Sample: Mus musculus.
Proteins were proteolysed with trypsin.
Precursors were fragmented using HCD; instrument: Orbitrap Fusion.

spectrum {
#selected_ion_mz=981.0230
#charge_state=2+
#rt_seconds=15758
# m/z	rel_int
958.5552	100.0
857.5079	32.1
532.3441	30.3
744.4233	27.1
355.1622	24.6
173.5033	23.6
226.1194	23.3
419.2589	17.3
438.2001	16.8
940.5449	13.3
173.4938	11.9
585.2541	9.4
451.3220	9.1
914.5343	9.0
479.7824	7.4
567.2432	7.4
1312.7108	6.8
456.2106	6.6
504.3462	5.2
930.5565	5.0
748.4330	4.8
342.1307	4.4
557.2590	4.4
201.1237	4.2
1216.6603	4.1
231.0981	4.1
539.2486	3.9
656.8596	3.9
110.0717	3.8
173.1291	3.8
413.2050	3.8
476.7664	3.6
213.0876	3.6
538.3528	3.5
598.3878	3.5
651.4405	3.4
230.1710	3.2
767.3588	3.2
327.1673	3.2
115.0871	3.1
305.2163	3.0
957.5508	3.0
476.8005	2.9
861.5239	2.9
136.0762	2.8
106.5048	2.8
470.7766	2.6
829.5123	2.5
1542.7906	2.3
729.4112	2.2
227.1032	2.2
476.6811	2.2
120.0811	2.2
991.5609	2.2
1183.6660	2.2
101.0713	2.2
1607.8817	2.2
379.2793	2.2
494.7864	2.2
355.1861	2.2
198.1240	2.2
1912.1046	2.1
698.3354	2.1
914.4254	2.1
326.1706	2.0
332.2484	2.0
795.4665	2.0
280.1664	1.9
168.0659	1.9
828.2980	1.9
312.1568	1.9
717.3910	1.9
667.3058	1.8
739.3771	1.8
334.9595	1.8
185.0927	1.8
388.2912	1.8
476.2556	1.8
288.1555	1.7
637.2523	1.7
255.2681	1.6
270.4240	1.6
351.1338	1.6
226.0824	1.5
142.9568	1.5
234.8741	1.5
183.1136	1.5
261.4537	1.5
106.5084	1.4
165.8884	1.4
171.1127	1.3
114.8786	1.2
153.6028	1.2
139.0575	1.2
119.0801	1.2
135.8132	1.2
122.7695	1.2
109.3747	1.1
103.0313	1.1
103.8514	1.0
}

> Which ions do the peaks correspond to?
419.2589 b1 +[TMTpro]-N
532.3441 b2 +L
744.4233 b4 +PD
857.5079 b5 +I
958.5552 b6 +T
1183.6660 b8 +PQ
1312.7108 b9 +E
1542.7906 b11 +TE
201.1237 y2-H2O
288.1555 y3-H2O
940.5449 b6-H2O
504.3462 a2
829.5123 a5
930.5565 a6
185.0927 internal-PD-CO
198.1240 internal-PQ-CO
213.0876 internal-PD
226.1194 internal-PQ
231.0981 internal-ET
326.1706 internal-LPD
327.1673 internal-TPQ
355.1622 internal-PQE
456.2106 internal-TPQE
585.2541 internal-PQETE
698.3354 internal-PQETEI
101.0713 imm Q
305.2163 cleaved tag

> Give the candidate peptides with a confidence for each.
[TMTpro]-NLPDITPQETEISLS (99%)